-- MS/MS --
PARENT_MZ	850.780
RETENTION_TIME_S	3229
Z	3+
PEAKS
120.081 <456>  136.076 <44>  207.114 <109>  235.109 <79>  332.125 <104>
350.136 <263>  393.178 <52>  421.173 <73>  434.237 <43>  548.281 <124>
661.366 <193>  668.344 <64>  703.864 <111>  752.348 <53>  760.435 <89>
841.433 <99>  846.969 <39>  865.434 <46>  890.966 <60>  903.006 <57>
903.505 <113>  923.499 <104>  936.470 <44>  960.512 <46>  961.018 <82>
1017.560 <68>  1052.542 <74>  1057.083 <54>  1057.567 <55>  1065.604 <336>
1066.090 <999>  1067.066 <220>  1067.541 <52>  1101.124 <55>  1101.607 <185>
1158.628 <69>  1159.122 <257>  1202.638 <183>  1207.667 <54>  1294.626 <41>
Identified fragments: 120.081 [imm. F], 136.076 [imm. Y], 207.114 [a(2)], 235.109 [b(2)], 332.125 [b(3)-H2O], 350.136 [b(3)], 393.178 [a(4)], 421.173 [b(4)], 434.237 [y(4)], 548.281 [y(5)], 661.366 [y(6)], 760.435 [y(7)], 903.006 [y(16)^2+], 903.505 [y(16)^2+ M+1], 923.499 [y(8)], 960.512 [y(17)^2+], 961.018 [y(17)^2+ M+1], 1052.542 [y(9)], 1057.083 [y(19)-NH3^2+], 1158.628 [y(21)^2+]
First choice: FSDAPLDLLREAGIEYVLNTTGR
Confidence in the match: almost certain, 99%
Calculated monoisotopic mass: 2549.3126 Da
Share of listed intensity explained: 42%
Source protein: D-isomer specific 2-hydroxyacid dehydrogenase family protein (DVU_0339, Q72F75)
Position in protein: 13-35
Protein's organism: Nitratidesulfovibrio vulgaris
Neutral mass: 2549.318 Da
Probably mixed in: HLAERFEALGGPGAFQVVQVTEQAIMDSMIR, charge 4, m/z 850.94; its peaks: 752.348 [y(6)], 865.434 [y(7)], 936.470 [y(8)], 1294.626 [y(11)]

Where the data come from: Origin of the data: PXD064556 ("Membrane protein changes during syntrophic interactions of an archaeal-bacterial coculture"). Species listed for the study: Nitratidesulfovibrio vulgaris str. Hildenborough and Methanococcus maripaludis S2. Proteolysis: trypsin. Tandem mass spectra were obtained on Orbitrap Exploris 480 by means of HCD fragmentation.